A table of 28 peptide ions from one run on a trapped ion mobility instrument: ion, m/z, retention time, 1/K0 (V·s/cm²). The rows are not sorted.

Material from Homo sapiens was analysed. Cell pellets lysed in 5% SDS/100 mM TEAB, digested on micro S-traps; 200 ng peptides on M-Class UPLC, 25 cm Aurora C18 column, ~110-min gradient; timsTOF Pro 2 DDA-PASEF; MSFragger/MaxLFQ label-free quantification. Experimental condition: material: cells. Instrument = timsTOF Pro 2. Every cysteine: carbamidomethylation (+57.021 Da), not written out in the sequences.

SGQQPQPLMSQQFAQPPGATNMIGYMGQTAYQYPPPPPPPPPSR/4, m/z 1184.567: 101.9 min, 1/K0 1.097
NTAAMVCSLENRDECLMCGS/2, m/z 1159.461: 88.1 min, 1/K0 1.173
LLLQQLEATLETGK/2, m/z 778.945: 104.0 min, 1/K0 1.023
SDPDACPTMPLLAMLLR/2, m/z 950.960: 115.5 min, 1/K0 1.089
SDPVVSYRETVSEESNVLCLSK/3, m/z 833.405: 88.1 min, 1/K0 0.954
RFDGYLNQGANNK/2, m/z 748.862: 42.6 min, 1/K0 0.976
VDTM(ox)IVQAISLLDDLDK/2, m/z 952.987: 111.1 min, 1/K0 1.136
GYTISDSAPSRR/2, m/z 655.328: 37.2 min, 1/K0 0.932
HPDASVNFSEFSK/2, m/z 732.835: 59.7 min, 1/K0 0.982
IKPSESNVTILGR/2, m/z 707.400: 51.7 min, 1/K0 0.980
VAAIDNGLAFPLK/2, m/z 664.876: 88.6 min, 1/K0 0.961
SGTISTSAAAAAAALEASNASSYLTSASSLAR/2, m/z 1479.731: 107.0 min, 1/K0 1.428
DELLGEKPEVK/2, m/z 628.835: 48.9 min, 1/K0 0.920
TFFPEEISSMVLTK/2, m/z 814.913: 103.6 min, 1/K0 1.047
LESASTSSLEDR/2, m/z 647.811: 42.0 min, 1/K0 0.933
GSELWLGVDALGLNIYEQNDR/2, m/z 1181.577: 110.1 min, 1/K0 1.243
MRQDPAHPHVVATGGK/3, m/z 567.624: 13.3 min, 1/K0 0.885
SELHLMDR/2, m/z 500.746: 43.4 min, 1/K0 0.830
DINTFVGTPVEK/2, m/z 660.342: 71.2 min, 1/K0 0.932
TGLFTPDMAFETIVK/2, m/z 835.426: 105.3 min, 1/K0 1.054
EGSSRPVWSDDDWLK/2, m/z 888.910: 80.3 min, 1/K0 1.089
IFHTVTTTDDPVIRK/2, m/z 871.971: 52.5 min, 1/K0 1.110
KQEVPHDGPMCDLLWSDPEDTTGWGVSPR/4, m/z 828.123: 95.7 min, 1/K0 0.910
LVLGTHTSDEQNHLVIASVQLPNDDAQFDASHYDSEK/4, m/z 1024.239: 88.9 min, 1/K0 0.985
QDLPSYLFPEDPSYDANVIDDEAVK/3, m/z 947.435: 104.3 min, 1/K0 1.004
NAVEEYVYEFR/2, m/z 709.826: 86.4 min, 1/K0 0.969
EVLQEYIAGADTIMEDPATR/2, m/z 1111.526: 100.2 min, 1/K0 1.193
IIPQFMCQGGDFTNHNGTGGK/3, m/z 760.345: 73.9 min, 1/K0 0.940